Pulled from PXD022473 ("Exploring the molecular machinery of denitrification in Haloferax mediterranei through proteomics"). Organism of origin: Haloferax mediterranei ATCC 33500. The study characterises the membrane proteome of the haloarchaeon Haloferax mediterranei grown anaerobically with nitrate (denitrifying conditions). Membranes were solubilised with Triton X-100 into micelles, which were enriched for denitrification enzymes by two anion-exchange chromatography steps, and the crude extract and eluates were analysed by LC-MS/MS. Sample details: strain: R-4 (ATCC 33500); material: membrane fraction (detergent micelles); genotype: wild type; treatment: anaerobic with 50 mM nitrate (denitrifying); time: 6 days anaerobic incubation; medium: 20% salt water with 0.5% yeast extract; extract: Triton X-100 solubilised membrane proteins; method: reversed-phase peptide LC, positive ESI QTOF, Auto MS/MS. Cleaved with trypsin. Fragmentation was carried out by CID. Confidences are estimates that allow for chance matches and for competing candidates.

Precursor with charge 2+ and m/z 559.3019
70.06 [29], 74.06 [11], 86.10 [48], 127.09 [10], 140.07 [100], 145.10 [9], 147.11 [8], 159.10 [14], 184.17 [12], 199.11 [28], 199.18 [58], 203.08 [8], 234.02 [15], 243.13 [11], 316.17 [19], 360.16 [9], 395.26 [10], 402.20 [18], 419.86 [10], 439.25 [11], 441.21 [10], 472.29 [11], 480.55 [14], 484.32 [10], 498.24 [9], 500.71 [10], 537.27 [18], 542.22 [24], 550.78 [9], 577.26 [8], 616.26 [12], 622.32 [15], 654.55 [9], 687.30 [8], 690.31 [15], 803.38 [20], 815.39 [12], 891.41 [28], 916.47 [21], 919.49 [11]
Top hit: TPPTVTSMVGK, 0.90
PTMs: none; Elemental formula: C48H84N12O16S; Monoisotopic mass: 1116.5849 Da; Matched intensity: 17%; Taxon: Haloferax mediterranei; Precursor neutral mass: 1116.589 Da; Order not fixed by the main ion series: T1-P2, P3-V5, T6-M8, V9-G10
Ions assigned:
70.06 [29] immonium P, 74.06 [11] a1, 86.10 [48] n/a, 127.09 [10] n/a, 140.07 [100] n/a, 145.10 [9] n/a, 147.11 [8] y1, 159.10 [14] n/a, 184.17 [12] n/a, 199.11 [28] b2, 199.18 [58] n/a, 203.08 [8] n/a, 234.02 [15] n/a, 243.13 [11] n/a, 316.17 [19] n/a, 360.16 [9] n/a, 395.26 [10] n/a, 402.20 [18] n/a, 419.86 [10] n/a, 439.25 [11] n/a, 441.21 [10] n/a, 472.29 [11] n/a, 480.55 [14] n/a, 484.32 [10] n/a, 498.24 [9] n/a, 500.71 [10] n/a, 537.27 [18] n/a, 542.22 [24] n/a, 550.78 [9] parent-NH3 2+, 577.26 [8] n/a, 616.26 [12] n/a, 622.32 [15] y6, 654.55 [9] n/a, 687.30 [8] n/a, 690.31 [15] n/a, 803.38 [20] n/a, 815.39 [12] b8, 891.41 [28] n/a, 916.47 [21] n/a, 919.49 [11] y9